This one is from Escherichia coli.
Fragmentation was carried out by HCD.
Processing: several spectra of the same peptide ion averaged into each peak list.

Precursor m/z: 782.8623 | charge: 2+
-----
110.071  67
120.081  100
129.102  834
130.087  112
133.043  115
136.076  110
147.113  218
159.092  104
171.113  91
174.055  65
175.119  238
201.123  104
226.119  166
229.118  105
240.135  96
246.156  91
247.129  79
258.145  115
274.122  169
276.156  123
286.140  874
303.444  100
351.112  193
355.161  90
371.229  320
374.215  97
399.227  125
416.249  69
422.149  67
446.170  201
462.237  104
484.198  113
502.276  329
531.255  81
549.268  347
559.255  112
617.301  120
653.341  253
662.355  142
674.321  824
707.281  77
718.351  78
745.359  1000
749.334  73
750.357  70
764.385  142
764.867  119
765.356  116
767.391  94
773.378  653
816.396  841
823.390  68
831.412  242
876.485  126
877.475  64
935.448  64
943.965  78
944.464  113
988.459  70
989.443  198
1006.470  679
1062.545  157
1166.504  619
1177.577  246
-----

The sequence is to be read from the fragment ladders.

Converting the precursor at m/z 782.8623 (2+) to neutral mass gives 1563.710 Da.

y fragments, read from the C-terminus, starting with one water and one proton (19.018):
y1 175.119: +156.101 = R
y2 246.156: +71.037 = A
y3 374.215: +128.059 = Q
y4 502.276: +128.061 = Q
y5 617.301: +115.025 = D
y6 674.321: +57.020 = G
y7 745.359: +71.038 = A
y8 816.396: +71.037 = A
y9 1006.470: +190.074 = W(+3.99)
y 1166.504: +160.034 = a gap (could be C + G, in either order)
Remaining mass between the last y ion and MH+: 398.21 = a gap of unknown composition

b ions: N-terminus first, starting mass one proton (1.007):
b2 171.113: +170.106 = a gap (could be A + V, or G + L/I, in either order)
b3 286.140: +115.027 = D
b4 399.227: +113.087 = L/I
b 559.255: +160.028 = a gap (could be C + G, in either order)
b 749.334: +190.079 = W(+3.99)

Sequence with mass gaps: <gap 170.106>DL<gap 160.028>W[Trp->Kynurenin]AAGDQQAR. I and L are not distinguished.

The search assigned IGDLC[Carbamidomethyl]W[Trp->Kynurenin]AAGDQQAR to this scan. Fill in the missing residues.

170.106 Da is IG, whose residues add up to 170.106.
160.028 Da is C[Carbamidomethyl], whose residues add up to 160.031.
The peptide's calculated mass is 1563.710 Da.

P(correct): 99%
Peak annotations:
- 175.119: y1
- 246.156: y2
- 374.215: y3
- 502.276: y4
- 617.301: y5
- 674.321: y6
- 745.359: y7
- 816.396: y8
- 1006.470: y9
- 1166.504: y10
- 171.113: b2
- 286.140: b3
- 399.227: b4
- 559.255: b5
- 749.334: b6
- 988.459: y9-H2O
- 989.443: y9-NH3
- 258.145: a3
- 371.229: a4
- 531.255: a5
- 201.123: DL-CO internal
- 229.118: DL internal
- 274.122: LC[Carbamidomethyl] internal
- 351.112: C[Carbamidomethyl]W[Trp->Kynurenin] internal
- 422.149: C[Carbamidomethyl]W[Trp->Kynurenin]A internal
- 446.170: GDLC[Carbamidomethyl] internal
- 133.043: immonium C(cam)
- 159.092: immonium W